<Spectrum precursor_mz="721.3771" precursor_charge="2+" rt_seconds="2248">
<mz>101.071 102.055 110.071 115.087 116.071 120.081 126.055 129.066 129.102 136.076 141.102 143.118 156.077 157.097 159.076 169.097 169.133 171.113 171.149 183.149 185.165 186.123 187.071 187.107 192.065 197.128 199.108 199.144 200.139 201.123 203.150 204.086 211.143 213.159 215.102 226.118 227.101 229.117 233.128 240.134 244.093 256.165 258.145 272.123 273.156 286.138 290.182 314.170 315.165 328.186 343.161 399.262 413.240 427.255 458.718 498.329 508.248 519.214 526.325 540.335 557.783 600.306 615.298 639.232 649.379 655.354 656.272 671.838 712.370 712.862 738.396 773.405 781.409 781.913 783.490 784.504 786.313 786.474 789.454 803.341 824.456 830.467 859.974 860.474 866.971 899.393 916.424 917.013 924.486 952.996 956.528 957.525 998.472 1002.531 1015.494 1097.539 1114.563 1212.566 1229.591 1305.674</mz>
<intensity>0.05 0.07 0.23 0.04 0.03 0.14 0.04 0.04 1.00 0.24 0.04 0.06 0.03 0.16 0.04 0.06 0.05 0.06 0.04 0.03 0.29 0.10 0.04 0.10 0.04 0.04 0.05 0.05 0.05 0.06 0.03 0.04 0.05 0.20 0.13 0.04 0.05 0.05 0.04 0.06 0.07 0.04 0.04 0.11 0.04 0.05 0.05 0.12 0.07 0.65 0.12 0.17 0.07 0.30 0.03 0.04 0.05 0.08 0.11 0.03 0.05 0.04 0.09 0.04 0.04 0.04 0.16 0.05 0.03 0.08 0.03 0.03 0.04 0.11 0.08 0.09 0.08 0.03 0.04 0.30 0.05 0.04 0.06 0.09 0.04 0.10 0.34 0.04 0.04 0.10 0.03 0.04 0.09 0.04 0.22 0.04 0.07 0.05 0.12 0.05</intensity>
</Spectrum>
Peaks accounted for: Imm-H at 110.071, Imm-F at 120.081, VV-CO internal at 171.149, a2 at 185.165, DV-CO internal at 187.107, VV internal at 199.144, LD-CO internal at 201.123, b2 at 213.159, DV internal at 215.102, LD internal at 229.117, DVV internal at 314.170, b3 at 328.186, a4 at 399.262, b4 at 427.255, y7 2+ at 458.718, a5 at 498.329, y8 2+ at 508.248, y4 at 519.214, b5 at 526.325, y9 2+ at 557.783, y10 2+ at 615.298, b11 2+ at 655.354, y5 at 656.272, y11 2+ at 671.838, parent-H2O 2+ at 712.370, parent-NH3 2+ at 712.862, y6-NH3 at 786.313, b7 at 786.474, y6 at 803.341, y7-NH3 at 899.393, y7 at 916.424, y8-NH3 at 998.472, y8 at 1015.494, y9-NH3 at 1097.539, y9 at 1114.563, y10-NH3 at 1212.566, y10 at 1229.591
Best candidate: VLDVVIFHRDDN
Match confidence: 99%
Also possible: -
Formula: C64H100N18O20; Calculated monoisotopic mass: 1440.7361 Da; Bonds covered: 9 of 11; Protein: Allergen Cr-PI (LOC103514781, A0A1S4EI64); Organism: Diaphorina citri; Residues the ladder does not order: R9-D11

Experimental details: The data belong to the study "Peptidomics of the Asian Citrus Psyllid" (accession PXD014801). Source organism: Diaphorina citri. Enzyme: none (no digestion step). MS used: Orbitrap Fusion Lumos.